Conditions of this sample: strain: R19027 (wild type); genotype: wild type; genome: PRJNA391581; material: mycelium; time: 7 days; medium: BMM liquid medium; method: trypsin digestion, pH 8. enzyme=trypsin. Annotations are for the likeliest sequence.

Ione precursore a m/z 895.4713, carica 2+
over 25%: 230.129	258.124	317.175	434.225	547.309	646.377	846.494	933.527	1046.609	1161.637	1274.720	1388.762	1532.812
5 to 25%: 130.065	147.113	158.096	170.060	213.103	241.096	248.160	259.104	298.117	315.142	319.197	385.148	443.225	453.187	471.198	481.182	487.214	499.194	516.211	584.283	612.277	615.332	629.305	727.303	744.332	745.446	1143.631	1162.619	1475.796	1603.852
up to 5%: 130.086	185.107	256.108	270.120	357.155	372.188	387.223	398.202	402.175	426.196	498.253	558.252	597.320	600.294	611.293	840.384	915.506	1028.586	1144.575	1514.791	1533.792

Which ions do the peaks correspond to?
{"1161.64": "y(11)+", "933.53": "y(9)+", "1046.61": "y(10)+", "1532.81": "y(15)+", "646.38": "y(6)+", "1274.72": "y(12)+", "547.31": "y(5)+", "434.23": "y(4)+", "230.13": "a(2)+", "846.49": "y(8)+", "1388.76": "y(13)+", "258.12": "b(2)+", "499.19": "b(5)-NH3+", "319.20": "y(3)+", "745.45": "y(7)+", "1475.80": "y(14)+", "612.28": "b(6)-NH3+", "248.16": "y(2)+", "1603.85": "y(16)+", "315.14": "b(3)+", "629.31": "b(6)+", "727.30": "b(7)-NH3+", "1143.63": "y(11)-H2O+", "147.11": "y(1)+", "744.33": "b(7)+", "259.10": "internal GSN", "372.19": "internal GSNL", "840.38": "b(8)-NH3+", "611.29": "b(6)-H2O+", "915.51": "y(9)-H2O+", "387.22": "internal STVV", "402.18": "b(4)+", "130.09": "y(1)-NH3+"}

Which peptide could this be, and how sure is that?
WAGSNLDLSTVVIDATK
Confidence: firm
Alternatives: nothing close

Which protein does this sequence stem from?
Uncharacterized protein (SMACR_04869, A0A8S9A0G9), residues 352 to 368.

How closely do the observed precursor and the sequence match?
Error in ppm: +1.3 (calculated m/z 895.4702).